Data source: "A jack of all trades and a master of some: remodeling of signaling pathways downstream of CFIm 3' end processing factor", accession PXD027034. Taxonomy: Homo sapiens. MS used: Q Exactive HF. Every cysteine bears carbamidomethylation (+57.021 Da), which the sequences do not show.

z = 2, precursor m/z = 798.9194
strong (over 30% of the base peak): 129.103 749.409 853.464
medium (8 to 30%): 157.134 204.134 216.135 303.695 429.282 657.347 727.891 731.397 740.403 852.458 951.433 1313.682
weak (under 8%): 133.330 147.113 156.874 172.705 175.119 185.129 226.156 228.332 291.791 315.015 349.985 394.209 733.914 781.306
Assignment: unidentified
Neutral mass: 1595.824 Da